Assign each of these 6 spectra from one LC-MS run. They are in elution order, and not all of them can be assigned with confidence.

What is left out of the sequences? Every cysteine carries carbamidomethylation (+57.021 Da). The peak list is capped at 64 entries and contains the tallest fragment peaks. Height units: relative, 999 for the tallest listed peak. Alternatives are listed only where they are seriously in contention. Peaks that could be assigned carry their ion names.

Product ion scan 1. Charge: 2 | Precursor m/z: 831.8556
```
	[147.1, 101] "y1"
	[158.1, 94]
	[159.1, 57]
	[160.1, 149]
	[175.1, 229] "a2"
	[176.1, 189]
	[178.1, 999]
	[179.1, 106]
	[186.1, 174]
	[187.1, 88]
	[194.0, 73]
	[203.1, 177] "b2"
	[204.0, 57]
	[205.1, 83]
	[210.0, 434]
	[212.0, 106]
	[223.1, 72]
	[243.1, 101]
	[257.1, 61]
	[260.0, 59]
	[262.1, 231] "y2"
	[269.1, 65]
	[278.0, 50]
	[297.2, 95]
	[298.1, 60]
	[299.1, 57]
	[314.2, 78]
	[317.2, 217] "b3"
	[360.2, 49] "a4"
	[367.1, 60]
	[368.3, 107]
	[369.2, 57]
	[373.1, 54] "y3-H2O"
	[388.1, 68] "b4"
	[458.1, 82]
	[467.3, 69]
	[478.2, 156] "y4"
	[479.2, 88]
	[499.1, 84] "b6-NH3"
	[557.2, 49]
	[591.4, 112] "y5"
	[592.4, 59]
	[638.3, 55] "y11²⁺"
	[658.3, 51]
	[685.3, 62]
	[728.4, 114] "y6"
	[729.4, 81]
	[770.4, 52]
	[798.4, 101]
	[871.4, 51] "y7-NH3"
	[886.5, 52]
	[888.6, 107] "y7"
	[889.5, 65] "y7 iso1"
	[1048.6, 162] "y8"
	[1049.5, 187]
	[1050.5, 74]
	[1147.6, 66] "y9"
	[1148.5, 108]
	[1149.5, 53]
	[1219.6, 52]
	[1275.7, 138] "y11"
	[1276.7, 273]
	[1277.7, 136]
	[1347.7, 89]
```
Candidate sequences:
  MANAGAVCCHLSEDK, 99%
Chemical formula: C65H107N21O24S3
Precursor mass error: +0.4 ppm
Neutral mass: 1661.697 Da

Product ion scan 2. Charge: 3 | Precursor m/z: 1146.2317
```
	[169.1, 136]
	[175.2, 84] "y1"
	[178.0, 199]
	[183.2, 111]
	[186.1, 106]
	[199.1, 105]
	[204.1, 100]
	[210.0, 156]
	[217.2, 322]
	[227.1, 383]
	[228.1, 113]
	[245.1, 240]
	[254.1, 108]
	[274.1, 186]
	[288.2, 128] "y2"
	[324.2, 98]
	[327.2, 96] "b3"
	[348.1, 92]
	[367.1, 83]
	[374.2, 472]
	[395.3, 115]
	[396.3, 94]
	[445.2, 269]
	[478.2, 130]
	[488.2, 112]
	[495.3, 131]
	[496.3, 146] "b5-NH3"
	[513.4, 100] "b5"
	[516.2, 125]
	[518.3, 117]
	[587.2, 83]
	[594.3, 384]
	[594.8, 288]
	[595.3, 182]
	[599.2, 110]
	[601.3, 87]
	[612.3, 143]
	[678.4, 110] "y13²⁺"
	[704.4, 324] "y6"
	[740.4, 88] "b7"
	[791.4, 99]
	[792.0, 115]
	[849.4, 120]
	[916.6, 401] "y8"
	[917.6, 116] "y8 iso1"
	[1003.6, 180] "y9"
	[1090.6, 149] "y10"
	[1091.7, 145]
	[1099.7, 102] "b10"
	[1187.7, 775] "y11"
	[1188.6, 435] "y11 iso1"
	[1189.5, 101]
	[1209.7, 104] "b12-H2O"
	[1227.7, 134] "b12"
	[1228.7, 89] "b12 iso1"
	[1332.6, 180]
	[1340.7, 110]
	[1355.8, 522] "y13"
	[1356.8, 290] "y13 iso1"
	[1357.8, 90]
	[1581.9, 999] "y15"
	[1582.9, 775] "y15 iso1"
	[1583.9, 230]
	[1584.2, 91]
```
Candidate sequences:
  QVVSVVQDEDAGLPFEAAPEPAPSSPDSVTELR, 99%
Chemical formula: C149H234N38O55
Precursor mass error: +1.5 ppm
Neutral mass: 3435.673 Da

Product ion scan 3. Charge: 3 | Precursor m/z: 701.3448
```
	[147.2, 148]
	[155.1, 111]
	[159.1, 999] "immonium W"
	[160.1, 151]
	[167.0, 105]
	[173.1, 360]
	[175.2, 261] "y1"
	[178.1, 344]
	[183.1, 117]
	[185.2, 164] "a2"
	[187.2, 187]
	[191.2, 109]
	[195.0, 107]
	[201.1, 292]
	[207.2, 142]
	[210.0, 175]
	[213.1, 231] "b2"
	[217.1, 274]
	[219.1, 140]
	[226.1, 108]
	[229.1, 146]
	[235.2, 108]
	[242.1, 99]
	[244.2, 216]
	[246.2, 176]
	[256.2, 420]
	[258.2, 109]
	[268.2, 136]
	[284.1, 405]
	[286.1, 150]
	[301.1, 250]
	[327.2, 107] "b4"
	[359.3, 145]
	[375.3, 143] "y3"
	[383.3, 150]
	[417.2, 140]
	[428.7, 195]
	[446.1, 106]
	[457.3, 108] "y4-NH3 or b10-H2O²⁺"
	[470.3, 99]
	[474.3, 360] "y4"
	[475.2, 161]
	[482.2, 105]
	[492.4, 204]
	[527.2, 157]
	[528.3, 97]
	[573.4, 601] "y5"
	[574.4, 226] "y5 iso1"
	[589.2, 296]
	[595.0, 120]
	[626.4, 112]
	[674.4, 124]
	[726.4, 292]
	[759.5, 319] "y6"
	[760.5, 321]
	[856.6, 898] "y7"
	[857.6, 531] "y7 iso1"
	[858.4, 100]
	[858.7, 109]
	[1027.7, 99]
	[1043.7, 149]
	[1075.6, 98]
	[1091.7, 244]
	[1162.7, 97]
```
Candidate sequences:
  IVGGEDSSDAEWPWVVSIR, 90%
Chemical formula: C94H140N24O31
Precursor mass error: +0.4 ppm
Neutral mass: 2101.013 Da

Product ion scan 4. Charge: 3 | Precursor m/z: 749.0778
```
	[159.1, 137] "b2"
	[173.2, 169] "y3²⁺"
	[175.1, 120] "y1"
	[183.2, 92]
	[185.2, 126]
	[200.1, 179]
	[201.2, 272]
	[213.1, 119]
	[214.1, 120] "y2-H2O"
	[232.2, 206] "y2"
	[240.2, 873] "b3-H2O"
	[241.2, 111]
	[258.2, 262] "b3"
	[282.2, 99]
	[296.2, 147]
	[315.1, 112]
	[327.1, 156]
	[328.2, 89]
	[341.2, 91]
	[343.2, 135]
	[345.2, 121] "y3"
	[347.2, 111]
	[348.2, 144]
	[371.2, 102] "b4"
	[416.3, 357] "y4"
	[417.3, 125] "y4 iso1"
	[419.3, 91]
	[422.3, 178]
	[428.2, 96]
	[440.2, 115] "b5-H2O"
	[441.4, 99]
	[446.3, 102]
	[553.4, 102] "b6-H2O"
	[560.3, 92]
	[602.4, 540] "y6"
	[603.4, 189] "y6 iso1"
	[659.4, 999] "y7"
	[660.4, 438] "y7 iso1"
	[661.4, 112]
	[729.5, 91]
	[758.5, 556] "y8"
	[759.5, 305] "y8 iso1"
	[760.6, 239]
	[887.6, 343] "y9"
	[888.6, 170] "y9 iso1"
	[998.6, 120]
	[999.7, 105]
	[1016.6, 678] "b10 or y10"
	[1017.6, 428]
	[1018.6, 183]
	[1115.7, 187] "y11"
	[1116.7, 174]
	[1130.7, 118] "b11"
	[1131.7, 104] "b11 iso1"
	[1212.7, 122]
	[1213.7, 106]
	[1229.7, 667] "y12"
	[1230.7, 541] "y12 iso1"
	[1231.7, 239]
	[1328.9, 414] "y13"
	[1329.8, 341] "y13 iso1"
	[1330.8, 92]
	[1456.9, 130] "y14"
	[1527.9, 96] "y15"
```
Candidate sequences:
  ASVISLFAKVNVEEVGGEALGR, 50%
  ASVLSLFAKVNVEEVGGEALGR, 50%
The I/L forms fit the peaks equally well.
Neutral mass: 2244.212 Da

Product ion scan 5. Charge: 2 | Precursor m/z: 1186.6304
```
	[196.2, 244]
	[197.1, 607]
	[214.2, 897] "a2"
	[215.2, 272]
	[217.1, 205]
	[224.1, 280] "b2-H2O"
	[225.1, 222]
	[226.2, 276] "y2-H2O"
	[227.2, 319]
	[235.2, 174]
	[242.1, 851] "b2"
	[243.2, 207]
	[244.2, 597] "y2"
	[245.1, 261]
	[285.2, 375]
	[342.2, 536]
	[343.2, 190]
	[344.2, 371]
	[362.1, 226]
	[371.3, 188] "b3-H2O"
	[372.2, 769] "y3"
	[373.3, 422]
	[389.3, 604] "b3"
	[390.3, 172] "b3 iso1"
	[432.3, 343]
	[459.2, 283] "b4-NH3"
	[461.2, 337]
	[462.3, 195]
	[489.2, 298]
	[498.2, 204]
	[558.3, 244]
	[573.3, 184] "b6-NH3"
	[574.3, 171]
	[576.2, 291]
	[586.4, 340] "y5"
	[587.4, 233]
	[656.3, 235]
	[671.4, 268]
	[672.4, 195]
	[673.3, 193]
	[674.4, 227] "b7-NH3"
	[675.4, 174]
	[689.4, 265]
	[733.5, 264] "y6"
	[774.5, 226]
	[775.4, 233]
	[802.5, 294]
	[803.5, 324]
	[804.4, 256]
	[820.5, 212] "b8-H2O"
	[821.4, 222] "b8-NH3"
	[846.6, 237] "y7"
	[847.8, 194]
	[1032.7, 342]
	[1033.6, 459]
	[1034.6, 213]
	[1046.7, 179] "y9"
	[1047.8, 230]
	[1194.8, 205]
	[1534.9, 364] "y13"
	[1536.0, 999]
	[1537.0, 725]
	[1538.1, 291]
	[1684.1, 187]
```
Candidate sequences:
  QLFSGGTFPEDFSILFTIKPK, 90%
Chemical formula: C114H170N24O31
Precursor mass error: -0.1 ppm
Neutral mass: 2371.246 Da

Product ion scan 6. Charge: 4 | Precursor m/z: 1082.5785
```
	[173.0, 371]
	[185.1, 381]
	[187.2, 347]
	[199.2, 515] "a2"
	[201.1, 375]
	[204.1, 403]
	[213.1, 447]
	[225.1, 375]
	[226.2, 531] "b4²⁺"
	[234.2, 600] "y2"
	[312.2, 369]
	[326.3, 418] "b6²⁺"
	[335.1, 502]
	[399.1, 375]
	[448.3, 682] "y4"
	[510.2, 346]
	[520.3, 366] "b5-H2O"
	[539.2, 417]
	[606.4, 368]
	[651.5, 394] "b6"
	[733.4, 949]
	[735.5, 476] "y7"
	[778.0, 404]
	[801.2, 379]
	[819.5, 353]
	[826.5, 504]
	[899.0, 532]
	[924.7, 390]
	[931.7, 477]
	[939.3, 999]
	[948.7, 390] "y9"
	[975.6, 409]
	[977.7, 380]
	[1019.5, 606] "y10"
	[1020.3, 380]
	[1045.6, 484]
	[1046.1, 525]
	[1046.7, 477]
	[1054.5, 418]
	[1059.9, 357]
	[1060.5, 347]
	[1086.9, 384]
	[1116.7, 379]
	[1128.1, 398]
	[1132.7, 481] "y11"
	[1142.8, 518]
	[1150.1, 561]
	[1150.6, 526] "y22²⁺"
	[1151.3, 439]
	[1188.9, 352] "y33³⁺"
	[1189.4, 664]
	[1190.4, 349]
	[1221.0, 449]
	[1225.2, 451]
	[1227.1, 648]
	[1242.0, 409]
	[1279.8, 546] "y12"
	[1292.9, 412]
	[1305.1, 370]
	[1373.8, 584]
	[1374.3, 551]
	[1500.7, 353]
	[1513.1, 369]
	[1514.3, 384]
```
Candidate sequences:
  LLSHSLLVTLACHHPSDFTPAVHASLDKFLANVSTVLTSK, 90%
Chemical formula: C195H312N52O57S
Precursor mass error: +0.3 ppm
Neutral mass: 4326.285 Da

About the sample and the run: Proteolytic enzyme: trypsin. Fragmentation type: HCD. The fragment scans are low resolution (about ±0.5 m/z).